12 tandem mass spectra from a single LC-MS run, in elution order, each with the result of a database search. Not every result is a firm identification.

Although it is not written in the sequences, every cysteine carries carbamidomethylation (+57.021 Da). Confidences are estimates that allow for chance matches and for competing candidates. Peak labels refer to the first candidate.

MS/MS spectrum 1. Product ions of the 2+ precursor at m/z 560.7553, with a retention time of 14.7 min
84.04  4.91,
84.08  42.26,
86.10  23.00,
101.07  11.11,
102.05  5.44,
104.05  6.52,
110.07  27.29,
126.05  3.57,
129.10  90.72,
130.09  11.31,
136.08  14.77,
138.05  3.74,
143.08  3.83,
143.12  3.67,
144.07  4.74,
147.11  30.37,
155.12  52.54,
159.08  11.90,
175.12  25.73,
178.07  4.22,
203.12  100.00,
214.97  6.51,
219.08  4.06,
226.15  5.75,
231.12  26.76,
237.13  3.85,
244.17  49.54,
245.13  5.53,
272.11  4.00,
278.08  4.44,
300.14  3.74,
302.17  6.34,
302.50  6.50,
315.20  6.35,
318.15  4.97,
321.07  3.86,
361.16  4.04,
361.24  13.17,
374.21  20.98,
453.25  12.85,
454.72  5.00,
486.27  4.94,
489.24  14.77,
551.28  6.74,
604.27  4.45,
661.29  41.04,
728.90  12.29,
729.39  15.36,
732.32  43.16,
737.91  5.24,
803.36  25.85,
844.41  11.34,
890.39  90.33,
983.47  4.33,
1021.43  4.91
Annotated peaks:
84.04	immonium Q-NH3
101.07	immonium Q
104.05	immonium M
143.08	int AA
159.08	int SA
175.12	y1
203.12	a2
219.08	int MS
231.12	b2
300.14	b3-H2O
318.15	b3
361.16	int MSAA
374.21	y3
489.24	y4
604.27	y5
661.29	y6
732.32	y7
803.36	y8
890.39	y9
1021.43	y10
Call: VMSAAGDDAQR
How sure: high
Explained intensity: 47%
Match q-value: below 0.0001
Protein's organism: Nasonia vitripennis

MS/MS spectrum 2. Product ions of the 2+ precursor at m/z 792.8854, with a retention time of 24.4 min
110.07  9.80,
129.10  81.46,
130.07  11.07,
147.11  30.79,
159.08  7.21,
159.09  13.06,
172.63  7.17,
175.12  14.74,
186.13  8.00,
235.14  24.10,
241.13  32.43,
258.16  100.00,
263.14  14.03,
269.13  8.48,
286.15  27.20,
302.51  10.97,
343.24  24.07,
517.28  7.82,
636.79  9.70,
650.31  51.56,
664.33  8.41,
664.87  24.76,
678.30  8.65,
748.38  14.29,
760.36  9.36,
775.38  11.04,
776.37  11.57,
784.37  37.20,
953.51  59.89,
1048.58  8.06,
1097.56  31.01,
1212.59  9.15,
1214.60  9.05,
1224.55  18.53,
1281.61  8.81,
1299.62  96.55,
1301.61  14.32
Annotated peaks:
110.07	immonium H
129.10	y1-H2O
147.11	y1
159.09	immonium W
258.16	a2
286.15	b2
343.24	y3
650.31	y13^2+
784.37	precursor-NH3^2+
953.51	y9
1097.56	y11
1212.59	y12
1281.61	y13-H2O
1299.62	y13
Call: WVSDGSPTHSSTPVK
How sure: fairly high
Explained intensity: 66%
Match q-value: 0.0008

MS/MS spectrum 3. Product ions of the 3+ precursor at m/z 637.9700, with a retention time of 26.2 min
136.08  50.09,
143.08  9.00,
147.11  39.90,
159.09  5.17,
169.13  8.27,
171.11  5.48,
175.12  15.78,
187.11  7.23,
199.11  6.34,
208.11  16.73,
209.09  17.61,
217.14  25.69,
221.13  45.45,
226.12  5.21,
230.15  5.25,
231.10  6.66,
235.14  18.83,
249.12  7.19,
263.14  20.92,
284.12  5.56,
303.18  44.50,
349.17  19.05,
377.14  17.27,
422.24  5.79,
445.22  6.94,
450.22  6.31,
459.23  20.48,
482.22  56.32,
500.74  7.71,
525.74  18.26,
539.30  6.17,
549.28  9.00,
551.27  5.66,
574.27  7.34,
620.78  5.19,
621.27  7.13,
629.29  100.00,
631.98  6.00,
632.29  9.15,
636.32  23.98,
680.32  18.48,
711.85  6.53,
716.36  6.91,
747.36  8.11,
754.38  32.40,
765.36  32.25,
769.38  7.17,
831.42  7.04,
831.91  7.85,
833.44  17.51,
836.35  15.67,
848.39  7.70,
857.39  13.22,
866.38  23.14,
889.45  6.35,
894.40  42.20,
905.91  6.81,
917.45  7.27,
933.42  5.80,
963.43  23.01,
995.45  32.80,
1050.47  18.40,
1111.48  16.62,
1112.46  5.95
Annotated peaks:
136.08	immonium Y
147.11	y1
171.11	a2
199.11	b2
349.17	y3
445.22	y4-NH3
450.22	b8-H2O^2+
459.23	b8^2+
500.74	b9-H2O^2+
549.28	y5
574.27	b10^2+
632.29	precursor-NH3^3+
636.32	y6
747.36	y7-H2O
754.38	b7
765.36	y7
848.39	y15-H2O^2+
857.39	y15^2+
889.45	a8
894.40	y8
905.91	y16^2+
917.45	b8
995.45	y9
Call: TPTRPSNYTEESSLSDK
How sure: high
Explained intensity: 37%
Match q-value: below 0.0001
Protein's organism: Nasonia vitripennis

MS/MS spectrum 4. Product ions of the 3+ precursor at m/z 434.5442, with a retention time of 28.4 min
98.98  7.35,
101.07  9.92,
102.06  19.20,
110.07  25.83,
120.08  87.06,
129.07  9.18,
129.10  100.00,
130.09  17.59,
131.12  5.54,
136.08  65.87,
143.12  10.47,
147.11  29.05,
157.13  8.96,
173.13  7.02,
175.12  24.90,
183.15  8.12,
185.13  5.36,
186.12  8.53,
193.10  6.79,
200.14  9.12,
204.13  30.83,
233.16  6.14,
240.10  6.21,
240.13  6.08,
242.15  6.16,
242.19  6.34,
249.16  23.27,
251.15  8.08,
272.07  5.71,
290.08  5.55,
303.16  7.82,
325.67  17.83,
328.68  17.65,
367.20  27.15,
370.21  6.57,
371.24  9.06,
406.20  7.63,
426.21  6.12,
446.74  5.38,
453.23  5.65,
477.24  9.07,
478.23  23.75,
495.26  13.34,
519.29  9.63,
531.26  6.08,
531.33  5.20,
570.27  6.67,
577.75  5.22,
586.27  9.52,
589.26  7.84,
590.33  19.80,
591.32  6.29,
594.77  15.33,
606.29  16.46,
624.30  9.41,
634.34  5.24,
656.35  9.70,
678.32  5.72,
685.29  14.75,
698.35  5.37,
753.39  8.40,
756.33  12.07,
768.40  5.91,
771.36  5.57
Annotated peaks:
101.07	immonium Q
102.06	immonium E
120.08	immonium F
129.10	y1-H2O
130.09	y1-NH3
136.08	immonium Y
147.11	y1
186.12	y2-H2O
204.13	y2
242.19	b2
272.07	int EC-H2O
290.08	int EC
367.20	y3
477.24	y4-H2O
478.23	y4-NH3
495.26	y4
531.26	b4
594.77	y9^2+
606.29	y5-H2O
624.30	y5
678.32	b5
771.36	y6
Call: LKECFEQYGK
How sure: high
Explained intensity: 56%
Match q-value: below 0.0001

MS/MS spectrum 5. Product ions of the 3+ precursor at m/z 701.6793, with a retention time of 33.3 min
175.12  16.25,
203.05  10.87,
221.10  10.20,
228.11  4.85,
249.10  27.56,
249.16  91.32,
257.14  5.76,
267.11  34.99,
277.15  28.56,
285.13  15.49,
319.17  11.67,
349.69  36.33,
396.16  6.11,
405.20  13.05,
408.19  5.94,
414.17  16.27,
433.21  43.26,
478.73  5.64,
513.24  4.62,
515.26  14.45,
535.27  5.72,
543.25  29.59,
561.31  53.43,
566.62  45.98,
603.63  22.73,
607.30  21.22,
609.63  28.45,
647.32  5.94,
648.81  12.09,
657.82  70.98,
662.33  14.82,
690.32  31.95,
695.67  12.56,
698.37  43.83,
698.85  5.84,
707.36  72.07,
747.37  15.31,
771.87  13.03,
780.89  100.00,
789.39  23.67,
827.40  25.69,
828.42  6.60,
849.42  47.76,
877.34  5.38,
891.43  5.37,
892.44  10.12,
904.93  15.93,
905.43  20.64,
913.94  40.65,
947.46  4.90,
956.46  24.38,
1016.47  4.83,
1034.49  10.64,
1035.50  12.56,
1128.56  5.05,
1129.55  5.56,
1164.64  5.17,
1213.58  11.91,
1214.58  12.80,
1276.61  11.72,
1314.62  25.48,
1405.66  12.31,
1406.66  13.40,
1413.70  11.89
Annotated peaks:
175.12	y1
249.10	int EH-H2O
249.16	a2
257.14	int HF-CO
267.11	int EH
277.15	b2
285.13	int HF
319.17	y3
349.69	y6^2+
396.16	int EHF-H2O
405.20	y7-H2O^2+
414.17	int EHF
433.21	y4
478.73	y8^2+
513.24	int EHFV
515.26	a4
535.27	y9^2+
543.25	b4
561.31	y5
566.62	y15^3+
607.30	y11^2+
609.63	y16^3+
647.32	y17^3+
648.81	y12-H2O^2+
657.82	y12^2+
662.33	a5
690.32	b5
695.67	precursor-H2O^3+
698.37	y6
698.85	y13-NH3^2+
707.36	y13^2+
780.89	y14^2+
789.39	b6
827.40	y7
849.42	y15^2+
904.93	y16-H2O^2+
905.43	y16-NH3^2+
913.94	y16^2+
947.46	b8
956.46	y8
1016.47	b9-H2O
1034.49	b9
1035.50	b9 M+1
1213.58	y11
1214.58	y11 M+1
1276.61	b11
1405.66	b12
1406.66	b12 M+1
1413.70	y13
Call: YIEHFVTGSLEEHKNGSR
How sure: high
Explained intensity: 89%
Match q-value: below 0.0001
Protein's organism: Nasonia vitripennis

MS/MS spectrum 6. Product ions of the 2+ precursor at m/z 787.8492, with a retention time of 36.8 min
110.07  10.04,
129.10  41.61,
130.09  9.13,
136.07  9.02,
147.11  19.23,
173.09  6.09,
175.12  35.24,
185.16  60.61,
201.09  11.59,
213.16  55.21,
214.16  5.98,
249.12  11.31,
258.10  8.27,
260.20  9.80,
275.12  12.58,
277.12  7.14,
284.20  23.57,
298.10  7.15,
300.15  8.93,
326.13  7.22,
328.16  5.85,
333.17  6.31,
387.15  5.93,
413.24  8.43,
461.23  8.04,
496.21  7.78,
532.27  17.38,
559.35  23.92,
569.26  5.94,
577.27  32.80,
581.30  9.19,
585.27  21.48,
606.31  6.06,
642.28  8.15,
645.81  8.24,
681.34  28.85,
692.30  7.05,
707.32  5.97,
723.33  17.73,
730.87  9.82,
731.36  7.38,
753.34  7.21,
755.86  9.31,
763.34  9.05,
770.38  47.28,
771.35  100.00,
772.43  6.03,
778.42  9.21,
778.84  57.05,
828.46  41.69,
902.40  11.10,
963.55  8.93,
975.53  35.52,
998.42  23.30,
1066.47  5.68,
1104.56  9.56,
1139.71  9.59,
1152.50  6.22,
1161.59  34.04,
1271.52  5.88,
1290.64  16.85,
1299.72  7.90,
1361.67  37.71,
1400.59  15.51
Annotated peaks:
136.07	immonium Y
175.12	y1
249.12	a2
277.12	b2
577.27	y4
585.27	y9^2+
692.30	y5
723.33	y11^2+
763.34	y6
778.84	precursor-H2O^2+
902.40	y7-NH3
998.42	b8
1152.50	y9-NH3
1271.52	b10
1400.59	b11
Call: EFESYRADCIER
How sure: high
Explained intensity: 24%
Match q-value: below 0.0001
Protein's organism: Nasonia vitripennis
Apparently also in the isolation window: IVAEGEFGPDGNKIK (2+, m/z 787.41): y1 147.11, b2 213.16, y2 260.20, b3 284.20, b4 413.24, y5 559.35, y8 828.46, y9 975.53, y10 1104.56, y11 1161.59, y13 1361.67

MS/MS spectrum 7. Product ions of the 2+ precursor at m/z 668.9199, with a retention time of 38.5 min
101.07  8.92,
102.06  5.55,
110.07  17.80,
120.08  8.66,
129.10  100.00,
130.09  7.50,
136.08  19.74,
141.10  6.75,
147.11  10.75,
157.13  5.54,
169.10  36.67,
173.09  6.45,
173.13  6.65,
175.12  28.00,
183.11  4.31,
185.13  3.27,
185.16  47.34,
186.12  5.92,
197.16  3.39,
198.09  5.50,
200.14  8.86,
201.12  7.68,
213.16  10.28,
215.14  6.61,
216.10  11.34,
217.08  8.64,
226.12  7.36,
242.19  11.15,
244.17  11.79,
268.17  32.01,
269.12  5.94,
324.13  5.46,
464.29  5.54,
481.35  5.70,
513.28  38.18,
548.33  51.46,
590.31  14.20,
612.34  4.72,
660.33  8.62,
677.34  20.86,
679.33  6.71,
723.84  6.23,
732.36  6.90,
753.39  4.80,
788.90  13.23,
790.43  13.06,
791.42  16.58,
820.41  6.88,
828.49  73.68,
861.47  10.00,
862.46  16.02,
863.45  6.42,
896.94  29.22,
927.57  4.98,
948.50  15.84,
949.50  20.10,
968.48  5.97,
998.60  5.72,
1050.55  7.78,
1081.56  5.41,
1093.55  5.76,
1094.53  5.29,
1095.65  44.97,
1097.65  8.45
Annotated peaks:
102.06	immonium E
175.12	y1
242.19	b2
268.17	int PAV
464.29	y8^2+
548.33	y10^2+
828.49	y7
927.57	y8
998.60	y9
1095.65	y10
Call: KLPAVPESVLKR
How sure: fairly high
Explained intensity: 28%
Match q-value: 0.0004
Protein's organism: Nasonia vitripennis

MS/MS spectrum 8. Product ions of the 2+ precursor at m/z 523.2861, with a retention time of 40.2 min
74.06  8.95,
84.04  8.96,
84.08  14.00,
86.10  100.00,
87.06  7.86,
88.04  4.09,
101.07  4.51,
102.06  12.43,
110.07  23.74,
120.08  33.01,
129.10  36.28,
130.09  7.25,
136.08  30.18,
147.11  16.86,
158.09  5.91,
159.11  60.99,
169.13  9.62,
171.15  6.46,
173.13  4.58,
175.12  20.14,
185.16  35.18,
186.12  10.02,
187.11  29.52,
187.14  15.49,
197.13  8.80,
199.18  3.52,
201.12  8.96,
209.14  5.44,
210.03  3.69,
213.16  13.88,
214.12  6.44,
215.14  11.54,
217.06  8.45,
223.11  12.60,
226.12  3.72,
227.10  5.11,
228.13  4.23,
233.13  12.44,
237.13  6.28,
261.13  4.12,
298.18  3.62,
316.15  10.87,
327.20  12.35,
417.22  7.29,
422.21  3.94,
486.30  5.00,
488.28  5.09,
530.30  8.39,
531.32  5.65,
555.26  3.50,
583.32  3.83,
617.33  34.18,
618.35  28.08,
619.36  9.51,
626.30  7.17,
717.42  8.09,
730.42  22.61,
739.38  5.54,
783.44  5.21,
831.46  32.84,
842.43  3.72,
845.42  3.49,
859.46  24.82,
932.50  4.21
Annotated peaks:
84.04	immonium E-H2O
86.10	immonium L/I
87.06	immonium N
101.07	immonium Q
102.06	immonium E
158.09	y1-NH3
159.11	a2
175.12	y1
187.11	b2
316.15	b3
417.22	y3
530.30	y4
617.33	y5
730.42	y6
842.43	y7-NH3
859.46	y7
Call: SVELSLNQR
How sure: high
Explained intensity: 41%
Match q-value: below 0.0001
Protein's organism: Nasonia vitripennis

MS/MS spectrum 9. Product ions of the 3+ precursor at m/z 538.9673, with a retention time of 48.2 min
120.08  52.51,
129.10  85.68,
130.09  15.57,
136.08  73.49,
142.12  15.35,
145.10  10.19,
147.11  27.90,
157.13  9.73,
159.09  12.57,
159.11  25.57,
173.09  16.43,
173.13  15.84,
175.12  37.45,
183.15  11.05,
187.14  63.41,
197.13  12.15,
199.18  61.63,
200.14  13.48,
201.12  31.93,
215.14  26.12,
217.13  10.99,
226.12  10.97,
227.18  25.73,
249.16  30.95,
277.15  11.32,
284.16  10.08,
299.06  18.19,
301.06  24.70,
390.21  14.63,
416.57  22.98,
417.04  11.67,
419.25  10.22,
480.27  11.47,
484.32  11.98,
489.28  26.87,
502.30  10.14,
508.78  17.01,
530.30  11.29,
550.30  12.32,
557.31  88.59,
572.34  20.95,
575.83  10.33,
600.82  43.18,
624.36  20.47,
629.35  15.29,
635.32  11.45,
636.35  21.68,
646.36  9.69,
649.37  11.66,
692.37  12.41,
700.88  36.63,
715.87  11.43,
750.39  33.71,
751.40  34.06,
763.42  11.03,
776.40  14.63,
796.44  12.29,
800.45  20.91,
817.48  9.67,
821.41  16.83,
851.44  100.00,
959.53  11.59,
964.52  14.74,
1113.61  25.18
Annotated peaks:
175.12	y1
187.14	a2
197.13	b2-H2O
215.14	b2
284.16	b3-H2O
419.25	y3
480.27	y8^2+
508.78	y9^2+
557.31	y10^2+
600.82	y11^2+
635.32	y5
692.37	y13-NH3^2+
700.88	y13^2+
751.40	y14^2+
763.42	y6
959.53	y8
1113.61	y10
Call: ITSLSPGPVKTDMIR
How sure: high
Explained intensity: 30%
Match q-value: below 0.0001
Protein's organism: Nasonia vitripennis

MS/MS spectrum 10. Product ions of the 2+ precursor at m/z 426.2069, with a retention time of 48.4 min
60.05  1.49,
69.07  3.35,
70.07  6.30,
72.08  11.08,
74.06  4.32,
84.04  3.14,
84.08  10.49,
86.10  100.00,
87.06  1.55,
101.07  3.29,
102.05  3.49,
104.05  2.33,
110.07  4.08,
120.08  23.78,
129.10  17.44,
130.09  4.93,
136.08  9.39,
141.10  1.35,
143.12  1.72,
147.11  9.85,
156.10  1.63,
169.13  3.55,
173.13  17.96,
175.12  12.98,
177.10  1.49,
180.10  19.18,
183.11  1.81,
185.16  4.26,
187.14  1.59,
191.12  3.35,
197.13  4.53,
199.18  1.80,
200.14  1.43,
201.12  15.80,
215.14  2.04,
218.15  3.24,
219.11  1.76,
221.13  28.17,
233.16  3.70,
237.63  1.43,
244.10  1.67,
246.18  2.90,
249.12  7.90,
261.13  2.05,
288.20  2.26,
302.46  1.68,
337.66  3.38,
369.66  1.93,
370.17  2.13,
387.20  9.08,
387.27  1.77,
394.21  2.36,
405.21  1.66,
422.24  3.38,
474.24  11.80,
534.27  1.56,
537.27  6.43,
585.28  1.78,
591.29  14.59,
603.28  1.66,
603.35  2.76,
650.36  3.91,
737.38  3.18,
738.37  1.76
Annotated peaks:
70.07	immonium P
86.10	immonium L/I
104.05	immonium M
120.08	immonium F
175.12	y1
197.13	b2-CH4SO
261.13	b2
337.66	y6-CH4SO^2+
369.66	y6^2+
370.17	y3-NH3
387.20	y3
394.21	precursor-CH4SO^2+
534.27	y4
591.29	y5
Call: LM[Oxidation]GFPDR
How sure: medium

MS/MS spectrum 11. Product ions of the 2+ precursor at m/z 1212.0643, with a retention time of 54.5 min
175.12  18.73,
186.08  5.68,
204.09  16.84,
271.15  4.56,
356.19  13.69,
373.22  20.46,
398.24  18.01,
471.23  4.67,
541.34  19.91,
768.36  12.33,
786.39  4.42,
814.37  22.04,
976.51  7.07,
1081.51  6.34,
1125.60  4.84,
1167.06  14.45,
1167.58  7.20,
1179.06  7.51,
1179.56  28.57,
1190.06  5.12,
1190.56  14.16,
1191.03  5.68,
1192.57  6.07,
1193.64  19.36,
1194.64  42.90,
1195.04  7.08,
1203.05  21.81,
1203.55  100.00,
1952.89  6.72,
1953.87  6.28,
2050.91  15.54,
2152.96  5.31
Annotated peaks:
175.12	y1
271.15	b2
356.19	y3-NH3
373.22	y3
471.23	b4
976.51	y8
1192.57	y10
1203.05	precursor-H2O^2+
1203.55	precursor-NH3^2+
1952.89	y16
2050.91	b17
2152.96	y18
Call: NRAEACCQQLSELNNYVPTR
How sure: fairly high
Explained intensity: 46%
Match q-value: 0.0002
Protein's organism: Nasonia vitripennis

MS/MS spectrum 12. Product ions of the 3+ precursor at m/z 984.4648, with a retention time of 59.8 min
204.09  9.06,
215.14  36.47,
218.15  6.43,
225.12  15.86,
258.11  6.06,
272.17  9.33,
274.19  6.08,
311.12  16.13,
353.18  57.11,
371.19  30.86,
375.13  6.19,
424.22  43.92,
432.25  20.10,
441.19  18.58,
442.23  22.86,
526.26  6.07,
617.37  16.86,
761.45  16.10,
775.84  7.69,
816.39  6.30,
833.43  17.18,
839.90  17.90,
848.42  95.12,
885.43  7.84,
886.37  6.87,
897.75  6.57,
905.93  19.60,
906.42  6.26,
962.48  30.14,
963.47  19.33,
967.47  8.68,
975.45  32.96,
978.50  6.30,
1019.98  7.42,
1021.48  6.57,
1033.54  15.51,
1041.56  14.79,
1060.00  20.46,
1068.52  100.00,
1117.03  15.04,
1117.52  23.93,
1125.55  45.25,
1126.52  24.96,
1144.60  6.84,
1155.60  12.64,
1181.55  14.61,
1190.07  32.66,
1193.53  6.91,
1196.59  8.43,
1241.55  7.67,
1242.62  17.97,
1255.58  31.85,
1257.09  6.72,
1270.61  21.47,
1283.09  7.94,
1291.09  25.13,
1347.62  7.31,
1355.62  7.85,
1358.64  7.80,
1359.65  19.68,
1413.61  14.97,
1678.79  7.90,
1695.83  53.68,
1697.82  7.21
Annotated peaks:
215.14	a2
225.12	b2-H2O
353.18	b3-H2O
371.19	b3
375.13	int MEN
424.22	b4-H2O
432.25	y3
441.19	int PDLD
442.23	b4
839.90	y15-NH3^2+
848.42	y15^2+
905.93	y16^2+
962.48	y17^2+
1019.98	y18^2+
1041.56	y9
1060.00	y19-NH3^2+
1068.52	y19^2+
1117.03	y20-NH3^2+
1125.55	y20^2+
1155.60	y10
1181.55	y21-NH3^2+
1190.07	y21^2+
1255.58	y22^2+
1291.09	y23^2+
1678.79	y15-NH3
1695.83	y15
Call: EIQAMENPDLDPNNQSNGPNILDKER
How sure: fairly high
Explained intensity: 65%
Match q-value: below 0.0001

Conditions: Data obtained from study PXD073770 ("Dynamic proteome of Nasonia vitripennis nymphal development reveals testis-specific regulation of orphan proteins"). Species of origin: Nasonia vitripennis. The proteins underwent trypsin digestion. Instrument for these spectra: Q Exactive HF.